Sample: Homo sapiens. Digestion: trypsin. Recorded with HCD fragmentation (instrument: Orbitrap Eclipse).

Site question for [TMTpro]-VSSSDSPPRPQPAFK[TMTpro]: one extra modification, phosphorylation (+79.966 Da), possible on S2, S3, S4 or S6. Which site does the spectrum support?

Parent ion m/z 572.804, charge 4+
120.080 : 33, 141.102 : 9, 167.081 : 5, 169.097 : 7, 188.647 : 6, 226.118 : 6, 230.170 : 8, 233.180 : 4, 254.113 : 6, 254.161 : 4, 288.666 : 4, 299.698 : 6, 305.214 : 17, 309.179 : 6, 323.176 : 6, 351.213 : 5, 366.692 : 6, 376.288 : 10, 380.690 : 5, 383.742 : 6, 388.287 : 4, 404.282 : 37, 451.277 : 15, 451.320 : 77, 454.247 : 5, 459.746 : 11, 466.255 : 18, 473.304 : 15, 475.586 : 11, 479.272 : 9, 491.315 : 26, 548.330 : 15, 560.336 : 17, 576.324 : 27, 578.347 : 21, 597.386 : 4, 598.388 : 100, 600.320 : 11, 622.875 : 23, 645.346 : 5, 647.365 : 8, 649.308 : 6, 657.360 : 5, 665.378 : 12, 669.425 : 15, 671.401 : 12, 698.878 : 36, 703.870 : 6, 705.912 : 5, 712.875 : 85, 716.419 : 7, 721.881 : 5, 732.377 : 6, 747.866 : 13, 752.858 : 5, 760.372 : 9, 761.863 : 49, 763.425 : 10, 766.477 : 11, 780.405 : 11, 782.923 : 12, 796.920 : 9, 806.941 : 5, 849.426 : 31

[TMTpro]-VSSSDS[Phospho]PPRPQPAFK[TMTpro], modified at S6. b(4)+ at 665.378 and b(5)+ at 780.405 will fit S6 but will not fit S4. Evidence: b(3)+ at 578.347, b(4)+ at 665.378 and b(5)+ at 780.405. Fits S6. Does not fit S3. ion(s): b(2)+ at 491.315, b(3)+ at 578.347 and b(4)+ at 665.378 | fits: S6 | does not fit: S2.

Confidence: almost certain
What each peak is:
ion	m/z
y(2)+	598.388
b(11)-H3PO4++	712.875
y(1)+	451.320
b(11)++	761.863
b(1)+	404.282
immonium F	120.080
b(6)-H3PO4+	849.426
int PPRPQ	576.324
b(2)+	491.315
y(8)++	622.875
b(3)+	578.347
b(3)-H2O+	560.336
intact tag	305.214
y(3)+	669.425
b(2)-H2O+	473.304
b(4)+	665.378
y(9)++	671.401
b(5)+	780.405
y(4)+	766.477
b(9)-H3PO4++	600.320
a(1)+	376.288
y(11)-H3PO4++	763.425
b(13)-H3PO4++	796.920
int PRPQ	479.272
int PA-CO	141.102
b(4)-H2O+	647.365
int PA	169.097
y(4)++	383.742
b(9)++	649.308
y(2)++	299.698
int PQ	226.118
int PPR	351.213
y(10)-H3PO4++	705.912
y(12)-H3PO4++	806.941
b(11)-H2O++	752.858
int PR	254.161